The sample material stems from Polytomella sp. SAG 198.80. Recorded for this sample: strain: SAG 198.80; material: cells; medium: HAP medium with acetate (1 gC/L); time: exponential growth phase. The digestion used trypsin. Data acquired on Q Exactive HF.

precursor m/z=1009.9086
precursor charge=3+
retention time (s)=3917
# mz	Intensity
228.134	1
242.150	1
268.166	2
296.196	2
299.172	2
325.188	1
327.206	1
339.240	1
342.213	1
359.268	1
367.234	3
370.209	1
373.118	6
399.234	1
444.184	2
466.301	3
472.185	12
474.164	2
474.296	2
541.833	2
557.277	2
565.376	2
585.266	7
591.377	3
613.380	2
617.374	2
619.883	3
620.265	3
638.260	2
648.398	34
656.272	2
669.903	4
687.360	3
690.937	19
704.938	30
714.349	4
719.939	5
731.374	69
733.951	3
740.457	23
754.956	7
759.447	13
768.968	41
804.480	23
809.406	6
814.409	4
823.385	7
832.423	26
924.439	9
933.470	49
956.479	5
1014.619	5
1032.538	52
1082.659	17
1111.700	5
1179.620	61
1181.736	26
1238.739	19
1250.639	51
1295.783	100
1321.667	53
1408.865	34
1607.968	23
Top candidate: APVVVVGHPLLVGGIAGAVAAFVTTPC[Carbamidomethyl]DVLK 0.99
Mass error: +1.6 ppm
Explained intensity: 89%
Cleavages seen: 22 of 30
Precursor neutral mass: 3026.704 Da
Stretches of unproven order: A1-V3, G7-H8, P9-L11, P26-C27, V29-K31
Fragment annotation: 359.268 is y3 +VLK, 474.296 is y4 +D, 731.374 is y6 +PC[Carbamidomethyl], 832.423 is y7 +T, 933.470 is y8 +T, 1032.538 is y9 +V, 1179.620 is y10 +F, 1250.639 is y11 +A, 1321.667 is y12 +A, 268.166 is b3 +APV, 367.234 is b4 +V, 466.301 is b5 +V, 565.376 is b6 +V, 759.447 is b8 +GH, 1082.659 is b11 +PLL, 541.833 is b11++, 1181.736 is b12 +V, 591.377 is b12++, 1238.739 is b13 +G, 619.883 is b13++, 1295.783 is b14 +G, 648.398 is b14++, 1408.865 is b15 +I, 704.938 is b15++, 740.457 is b16++ +A, 768.968 is b17++ +G, 1607.968 is b18 +A, 804.480 is b18++, 714.349 is y6-NH3, 814.409 is y7-H2O, 339.240 is a4, 228.134 is internal GGI, 242.150 is internal GIA, 296.196 is internal PVV, 299.172 is internal GGIA, 373.118 is internal PC[Carbamidomethyl]D, 472.185 is internal PC[Carbamidomethyl]DV, 474.164 is internal TPC[Carbamidomethyl]D, 585.266 is internal PC[Carbamidomethyl]DVL